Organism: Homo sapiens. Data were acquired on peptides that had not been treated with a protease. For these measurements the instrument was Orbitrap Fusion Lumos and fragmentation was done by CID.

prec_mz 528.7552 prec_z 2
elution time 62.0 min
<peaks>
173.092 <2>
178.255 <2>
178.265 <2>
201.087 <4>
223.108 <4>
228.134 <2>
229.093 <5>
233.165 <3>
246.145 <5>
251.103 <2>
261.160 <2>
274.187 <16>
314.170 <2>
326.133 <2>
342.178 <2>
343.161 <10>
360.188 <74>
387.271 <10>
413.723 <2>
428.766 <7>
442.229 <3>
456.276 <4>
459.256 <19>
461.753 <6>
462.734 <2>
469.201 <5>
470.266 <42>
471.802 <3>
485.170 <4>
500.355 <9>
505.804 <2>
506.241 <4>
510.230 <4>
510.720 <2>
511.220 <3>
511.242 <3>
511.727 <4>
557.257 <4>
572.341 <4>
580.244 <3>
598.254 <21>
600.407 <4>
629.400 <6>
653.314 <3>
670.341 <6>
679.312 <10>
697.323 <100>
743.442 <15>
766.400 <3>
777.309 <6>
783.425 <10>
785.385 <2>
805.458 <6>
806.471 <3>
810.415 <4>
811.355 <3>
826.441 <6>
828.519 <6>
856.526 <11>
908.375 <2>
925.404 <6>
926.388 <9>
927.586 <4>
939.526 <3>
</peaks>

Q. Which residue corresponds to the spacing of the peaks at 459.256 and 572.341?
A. gap=113.085; residue=leucine or isoleucine (L/I); residue mass=113.084

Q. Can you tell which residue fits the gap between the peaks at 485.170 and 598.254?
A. gap=113.084; residue=leucine or isoleucine (L/I); residue mass=113.084

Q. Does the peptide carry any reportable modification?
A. Yes, the peptide is modified: oxidation on M4.

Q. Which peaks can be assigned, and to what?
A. 246.15 (y2), 360.19 (y3), 459.26 (y4), 572.34 (y5), 251.10 (b2), 485.17 (b4), 598.25 (b5), 697.32 (b6), 925.40 (b8), 228.13 (y2-H2O), 342.18 (y3-H2O), 343.16 (y3-NH3), 442.23 (y4-NH3), 580.24 (b5-H2O), 679.31 (b6-H2O), 908.38 (b8-NH3), 223.11 (a2), 229.09 (internal NN), 511.22 (internal YSM[Oxidation]I)

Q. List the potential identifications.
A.
- SYSM[Oxidation]IVNNL | firm, 99%
Another precursor seems to contribute: AEINEIIRV, 2+, precursor 528.81. Ions: 201.09 (b2), 274.19 (y2), 314.17 (b3), 387.27 (y3), 500.36 (y4), 557.26 (b5), 629.40 (y5), 670.34 (b6), 743.44 (y6), 783.43 (b7), 856.53 (y7), 939.53 (b8)